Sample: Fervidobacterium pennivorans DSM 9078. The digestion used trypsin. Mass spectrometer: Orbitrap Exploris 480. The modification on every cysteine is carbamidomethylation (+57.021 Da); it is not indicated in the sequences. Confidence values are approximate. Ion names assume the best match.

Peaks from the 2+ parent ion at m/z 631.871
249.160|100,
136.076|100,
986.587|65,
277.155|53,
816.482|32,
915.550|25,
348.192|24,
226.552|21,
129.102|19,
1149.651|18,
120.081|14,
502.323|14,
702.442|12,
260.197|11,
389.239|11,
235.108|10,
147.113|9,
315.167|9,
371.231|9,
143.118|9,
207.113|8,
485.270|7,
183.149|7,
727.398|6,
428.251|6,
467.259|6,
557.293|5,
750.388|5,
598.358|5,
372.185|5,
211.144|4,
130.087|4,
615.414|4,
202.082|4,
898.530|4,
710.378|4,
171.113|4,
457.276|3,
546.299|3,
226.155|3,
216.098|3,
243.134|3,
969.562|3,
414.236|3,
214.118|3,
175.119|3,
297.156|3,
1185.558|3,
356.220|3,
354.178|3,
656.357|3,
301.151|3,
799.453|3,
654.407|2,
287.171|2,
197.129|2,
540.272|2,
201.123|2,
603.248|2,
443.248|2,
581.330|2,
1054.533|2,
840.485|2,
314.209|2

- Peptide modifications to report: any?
  No reportable modification.

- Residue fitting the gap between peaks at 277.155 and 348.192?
  The gap comes to 71.037. The residue that fits is alanine (A), residue mass 71.037.

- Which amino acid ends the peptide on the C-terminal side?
  Lysine (K).

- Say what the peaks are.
  y1 = 147.113; y2 = 260.197; y3 = 389.239; y4 = 502.323; y6 = 702.442; y7 = 816.482; y8 = 915.550; y9 = 986.587; y10 = 1149.651; b2 = 277.155; b3 = 348.192; y1-H2O = 129.102; y1-NH3 = 130.087; y3-H2O = 371.231; y7-NH3 = 799.453; y8-NH3 = 898.530; y9-NH3 = 969.562; a2 = 249.160; int. AV-CO = 143.118; int. AV = 171.113; int. SL = 201.123; int. NS = 202.082; int. YA-CO = 207.113; int. VN = 214.118; int. YA = 235.108; int. IE = 243.134; int. NSL-H2O = 297.156; int. VNS = 301.151; int. SLI = 314.209; int. NSL = 315.167; int. LIE = 356.220; int. AVNS = 372.185; int. VNSL = 414.236; int. NSLI = 428.251; int. SLIE = 443.248; imm(Y) = 136.076

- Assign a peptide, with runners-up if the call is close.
  IYAVNSLIELK - firm

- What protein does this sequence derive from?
  Phospholipid-binding protein, PBP family (Ferpe_0486, H9UAT1), residues 115 to 125.

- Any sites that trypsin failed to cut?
  No missed sites.